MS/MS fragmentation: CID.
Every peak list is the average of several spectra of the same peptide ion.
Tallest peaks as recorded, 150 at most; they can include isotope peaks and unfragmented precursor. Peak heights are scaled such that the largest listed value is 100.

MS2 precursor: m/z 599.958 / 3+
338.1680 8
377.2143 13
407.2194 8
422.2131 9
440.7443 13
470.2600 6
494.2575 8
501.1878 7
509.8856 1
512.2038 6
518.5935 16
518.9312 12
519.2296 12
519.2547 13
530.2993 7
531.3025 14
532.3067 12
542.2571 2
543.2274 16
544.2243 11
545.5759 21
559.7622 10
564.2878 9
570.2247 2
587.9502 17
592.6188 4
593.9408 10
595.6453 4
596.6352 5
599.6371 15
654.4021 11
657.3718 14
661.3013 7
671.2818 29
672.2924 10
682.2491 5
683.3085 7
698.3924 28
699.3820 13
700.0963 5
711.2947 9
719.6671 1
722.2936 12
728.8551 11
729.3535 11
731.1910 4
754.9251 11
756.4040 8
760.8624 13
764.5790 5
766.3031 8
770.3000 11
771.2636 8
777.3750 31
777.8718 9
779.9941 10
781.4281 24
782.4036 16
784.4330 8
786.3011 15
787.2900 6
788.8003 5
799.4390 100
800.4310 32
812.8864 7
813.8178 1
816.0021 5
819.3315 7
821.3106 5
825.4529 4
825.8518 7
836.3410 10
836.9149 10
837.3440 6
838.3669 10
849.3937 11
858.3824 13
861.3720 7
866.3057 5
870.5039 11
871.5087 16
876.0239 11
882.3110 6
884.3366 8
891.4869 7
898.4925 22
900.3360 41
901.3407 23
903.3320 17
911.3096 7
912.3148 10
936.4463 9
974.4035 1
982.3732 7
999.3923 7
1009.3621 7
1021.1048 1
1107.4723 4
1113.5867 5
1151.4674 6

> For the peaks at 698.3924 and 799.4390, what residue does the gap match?
Taking the difference yields 101.0466, in agreement with threonine (T), residue mass 101.0477.

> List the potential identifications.
LRPYPATVNDEGM[Oxidation]YR
Assignment confidence: 0.99

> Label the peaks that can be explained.
y2 at 338.17; b8-H2O²⁺ at 440.74; b4 at 530.30; b10²⁺ at 564.29; precursor-H2O³⁺ at 593.94; y5 at 671.28; y5 isotope at 672.29; b6 at 698.39; y6-CH4SO at 722.29; b7-H2O at 781.43; b7-NH3 at 782.40; y6 at 786.30; b7 at 799.44; b7 isotope at 800.43; y7-CH4SO at 836.34; y7-CH4SO isotope at 837.34; a8 at 870.50; y7-H2O at 882.31; b8 at 898.49; y7 at 900.34; y7 isotope at 901.34; y8-NH3 at 982.37; y8 at 999.39

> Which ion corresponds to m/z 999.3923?
The m/z 999.3923 peak is y8, meaning the last 8 residues (VNDEGMYR), charge 1+.

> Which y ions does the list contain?
y2, y5, y6, y7 and y8.